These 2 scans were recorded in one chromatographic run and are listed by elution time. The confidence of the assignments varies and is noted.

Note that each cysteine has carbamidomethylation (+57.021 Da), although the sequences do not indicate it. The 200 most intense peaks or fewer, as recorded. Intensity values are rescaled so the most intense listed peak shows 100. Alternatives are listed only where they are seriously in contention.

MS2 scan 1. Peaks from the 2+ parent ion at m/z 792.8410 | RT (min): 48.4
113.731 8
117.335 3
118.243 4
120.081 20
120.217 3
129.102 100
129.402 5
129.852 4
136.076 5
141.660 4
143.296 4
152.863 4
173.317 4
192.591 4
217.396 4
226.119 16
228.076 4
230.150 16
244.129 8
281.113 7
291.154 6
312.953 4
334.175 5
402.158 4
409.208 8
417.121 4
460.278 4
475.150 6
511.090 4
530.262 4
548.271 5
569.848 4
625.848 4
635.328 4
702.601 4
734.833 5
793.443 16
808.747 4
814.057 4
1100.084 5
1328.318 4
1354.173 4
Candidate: none found

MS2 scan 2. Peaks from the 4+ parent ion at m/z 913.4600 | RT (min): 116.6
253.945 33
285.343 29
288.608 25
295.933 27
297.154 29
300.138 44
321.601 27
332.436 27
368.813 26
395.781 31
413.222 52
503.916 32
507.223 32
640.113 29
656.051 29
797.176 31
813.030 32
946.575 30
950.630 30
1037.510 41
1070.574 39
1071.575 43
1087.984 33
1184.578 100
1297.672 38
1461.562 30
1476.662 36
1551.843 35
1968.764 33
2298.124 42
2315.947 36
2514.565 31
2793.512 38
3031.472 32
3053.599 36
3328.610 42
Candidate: unidentified

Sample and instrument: The protease used was trypsin. Which instrument? Q Exactive.